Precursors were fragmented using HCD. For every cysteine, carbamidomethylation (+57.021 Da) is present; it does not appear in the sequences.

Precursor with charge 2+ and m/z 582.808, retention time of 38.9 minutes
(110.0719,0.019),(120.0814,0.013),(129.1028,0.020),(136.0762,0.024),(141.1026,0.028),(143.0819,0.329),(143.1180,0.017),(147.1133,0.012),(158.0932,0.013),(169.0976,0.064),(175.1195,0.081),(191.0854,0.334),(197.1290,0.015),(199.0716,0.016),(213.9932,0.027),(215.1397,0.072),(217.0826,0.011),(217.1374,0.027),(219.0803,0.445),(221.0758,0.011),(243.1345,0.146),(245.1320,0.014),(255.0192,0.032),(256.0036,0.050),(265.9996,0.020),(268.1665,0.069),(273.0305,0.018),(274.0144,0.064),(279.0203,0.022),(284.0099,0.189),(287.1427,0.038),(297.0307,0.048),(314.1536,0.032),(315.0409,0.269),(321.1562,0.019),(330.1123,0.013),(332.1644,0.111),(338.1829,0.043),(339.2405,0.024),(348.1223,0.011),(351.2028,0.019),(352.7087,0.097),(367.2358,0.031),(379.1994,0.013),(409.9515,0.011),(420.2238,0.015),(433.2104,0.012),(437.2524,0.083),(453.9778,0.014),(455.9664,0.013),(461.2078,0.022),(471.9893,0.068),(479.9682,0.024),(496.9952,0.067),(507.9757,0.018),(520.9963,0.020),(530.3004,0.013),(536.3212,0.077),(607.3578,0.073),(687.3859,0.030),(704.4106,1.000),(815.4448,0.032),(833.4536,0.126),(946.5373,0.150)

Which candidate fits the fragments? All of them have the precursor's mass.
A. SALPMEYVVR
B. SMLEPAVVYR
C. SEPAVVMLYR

Best fit: B
b and y ions that find a matching peak: 2 for A, 12 for B and 3 for C.

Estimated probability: 99%
Annotated peaks: 175.1195 -> y1 +R, 338.1829 -> y2 +Y, 437.2524 -> y3 +V, 536.3212 -> y4 +V, 607.3578 -> y5 +A, 704.4106 -> y6 +P, 352.7087 -> y6^2+, 833.4536 -> y7 +E, 946.5373 -> y8 +L, 219.0803 -> b2 +SM, 332.1644 -> b3 +L, 461.2078 -> b4 +E, 158.0932 -> y1-NH3, 321.1562 -> y2-NH3, 420.2238 -> y3-NH3, 687.3859 -> y6-NH3, 815.4448 -> y7-H2O, 314.1536 -> b3-H2O, 191.0854 -> a2, 433.2104 -> a4, 141.1026 -> int PA-CO, 169.0976 -> int PA, 215.1397 -> int LE-CO, 217.1374 -> int ML-CO, 243.1345 -> int LE, 245.1320 -> int ML, 268.1665 -> int PAV, 367.2358 -> int PAVV, 530.3004 -> int PAVVY, 136.0762 -> Imm-Y